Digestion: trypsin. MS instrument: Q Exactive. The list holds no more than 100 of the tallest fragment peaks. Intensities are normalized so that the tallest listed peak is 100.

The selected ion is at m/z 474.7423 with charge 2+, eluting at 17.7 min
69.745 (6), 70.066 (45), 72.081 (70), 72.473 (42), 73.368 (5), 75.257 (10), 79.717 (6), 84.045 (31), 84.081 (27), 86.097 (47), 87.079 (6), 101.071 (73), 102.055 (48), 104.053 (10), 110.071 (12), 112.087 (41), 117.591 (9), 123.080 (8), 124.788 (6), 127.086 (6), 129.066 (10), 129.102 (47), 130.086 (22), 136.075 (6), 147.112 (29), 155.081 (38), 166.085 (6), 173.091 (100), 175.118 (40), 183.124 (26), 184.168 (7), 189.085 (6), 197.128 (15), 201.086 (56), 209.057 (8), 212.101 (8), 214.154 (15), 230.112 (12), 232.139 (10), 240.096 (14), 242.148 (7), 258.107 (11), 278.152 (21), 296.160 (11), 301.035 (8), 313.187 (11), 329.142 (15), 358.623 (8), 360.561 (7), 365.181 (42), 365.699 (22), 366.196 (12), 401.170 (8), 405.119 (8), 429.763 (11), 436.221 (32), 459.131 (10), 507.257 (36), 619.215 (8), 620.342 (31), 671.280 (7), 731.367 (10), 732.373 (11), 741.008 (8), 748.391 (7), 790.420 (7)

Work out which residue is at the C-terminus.
K = lysine.

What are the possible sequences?
AEQLAASMK (99%)

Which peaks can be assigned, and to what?
84.05 [Imm-E-18], 84.08 [Imm-K-17], 86.10 [Imm-L/I], 101.07 [Imm-Q], 102.06 [Imm-E], 104.05 [Imm-M], 129.10 [y1-18], 130.09 [y1-17], 147.11 [y1], 173.09 [a2], 201.09 [b2], 212.10 [int AAS-18], 230.11 [int AAS], 278.15 [y2], 313.19 [int QLA], 329.14 [b3], 365.18 [y3], 365.70 [y7-18^2+], 436.22 [y4], 507.26 [y5], 620.34 [y6], 731.37 [y7-17], 748.39 [y7]

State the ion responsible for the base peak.
The peak at m/z 173.091 is the ion a2, which here means the first 2 residues (AE), charge 1+, minus CO.

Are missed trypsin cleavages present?
Missed sites: 0.